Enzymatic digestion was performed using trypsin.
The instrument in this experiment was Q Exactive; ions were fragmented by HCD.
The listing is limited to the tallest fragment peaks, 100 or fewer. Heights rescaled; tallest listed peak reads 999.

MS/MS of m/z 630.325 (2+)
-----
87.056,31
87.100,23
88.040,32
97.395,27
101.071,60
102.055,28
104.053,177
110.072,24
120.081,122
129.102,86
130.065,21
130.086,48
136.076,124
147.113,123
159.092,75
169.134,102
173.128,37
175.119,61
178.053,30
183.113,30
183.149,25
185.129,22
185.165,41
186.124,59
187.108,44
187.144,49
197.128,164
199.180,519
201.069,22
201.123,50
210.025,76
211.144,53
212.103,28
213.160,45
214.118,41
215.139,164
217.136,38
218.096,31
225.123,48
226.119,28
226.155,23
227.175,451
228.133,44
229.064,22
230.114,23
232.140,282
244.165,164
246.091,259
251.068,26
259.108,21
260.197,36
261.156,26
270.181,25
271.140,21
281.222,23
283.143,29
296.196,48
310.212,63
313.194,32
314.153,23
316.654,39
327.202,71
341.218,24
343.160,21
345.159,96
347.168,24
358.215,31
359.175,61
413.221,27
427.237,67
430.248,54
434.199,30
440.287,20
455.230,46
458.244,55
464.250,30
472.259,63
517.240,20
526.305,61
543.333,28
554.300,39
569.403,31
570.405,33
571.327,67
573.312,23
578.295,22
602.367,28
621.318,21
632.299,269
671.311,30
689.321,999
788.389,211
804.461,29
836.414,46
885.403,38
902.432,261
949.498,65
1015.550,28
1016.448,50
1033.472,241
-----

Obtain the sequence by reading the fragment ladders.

Precursor at m/z 630.325 and 2+, hence neutral mass 1258.635 Da.

Here is the y series, read from the C-terminus and starting from water plus a proton (19.018):
y1 175.119: +156.101 = R
y2 232.140: +57.021 = G
y3 347.168: +115.028 = D
y4 434.199: +87.031 = S
y6 632.299: +198.100 = perhaps P + T (order unknown)
y7 689.321: +57.022 = G
y8 788.389: +99.068 = V
y9 902.432: +114.043 = N
y10 1033.472: +131.040 = M
Mass difference, last y ion to MH+: 226.17 = perhaps L/I + L/I

b ions in order from the N-terminus, measured from a proton (1.007):
b2 227.175: +226.168 = perhaps L/I + L/I
b3 358.215: +131.040 = M
b4 472.259: +114.044 = N
b5 571.327: +99.068 = V

So far the sequence reads [226.168 Da]MNVG[198.100 Da]SDGR, with masses in place of the unread parts.

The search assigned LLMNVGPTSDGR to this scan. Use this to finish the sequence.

LL weighs 226.168, for the gap of 226.168.
PT weighs 198.100, for the gap of 198.100.
Calculated mass 1258.634 Da; observed 1258.635 Da.

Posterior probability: 99%
Fragment annotation: 689.321: y7; 199.180: a2; 227.175: b2; 232.140: y2; 632.299: y6; 902.432: y9; 246.091: internal MN; 1033.472: y10; 788.389: y8; 104.053: immonium M; 345.159: internal MNV; 571.327: b5; 472.259: b4; 175.119: y1; 359.175: internal LMN; 186.124: internal NV-CO; 458.244: internal LMNV; 1016.448: y10-NH3; 455.230: b4-NH3; 214.118: internal NV; 316.654: y6(2+); 554.300: b5-NH3; 885.403: y9-NH3; 88.040: immonium D; 87.056: immonium N; 358.215: b3; 218.096: internal MN-CO; 434.199: y4; 671.311: y7-H2O; 543.333: a5; 347.168: y3; 271.140: internal NVG; 343.160: internal GPTS; 621.318: prec-H2O(2+); 517.240: y10(2+)